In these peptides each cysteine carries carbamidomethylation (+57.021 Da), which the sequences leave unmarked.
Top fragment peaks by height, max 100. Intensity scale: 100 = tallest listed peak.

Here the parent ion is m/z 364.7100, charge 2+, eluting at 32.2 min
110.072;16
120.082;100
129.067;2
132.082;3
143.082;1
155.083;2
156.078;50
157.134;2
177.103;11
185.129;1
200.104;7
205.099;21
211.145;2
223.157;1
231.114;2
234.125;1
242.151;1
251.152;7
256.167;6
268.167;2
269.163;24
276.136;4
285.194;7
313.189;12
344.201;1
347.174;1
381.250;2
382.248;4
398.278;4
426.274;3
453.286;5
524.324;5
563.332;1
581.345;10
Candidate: FGAAILH
Match confidence: almost certain
Modified residues: none | Elemental formula: C35H53N9O8 | Calculated monoisotopic mass: 727.4017 Da | Share of listed intensity explained: 90% | Bonds covered: 6 of 6 | From protein: piRNA biogenesis protein EXD1 (EXD1, Q8NHP7) | Protein positions: 88-94 | Species: Homo sapiens | Observed mass: 727.405 Da | Residues the ladder does not order: none
Ion assignments:
ion	m/z
imm(F)	120.082
y1	156.078
y2	269.163
b2	205.099
imm(H)	110.072
GAAI internal	313.189
a2	177.103
y6	581.345
GAA internal	200.104
y2-18	251.152
AAI internal	256.167
y4	453.286
y5	524.324
y3	382.248
b3	276.136
AI-28 internal	157.134
GA internal	129.067
b4	347.174
AI internal	185.129
AA internal	143.082

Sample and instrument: The analysed material came from Homo sapiens. Note that fragmentation was by HCD.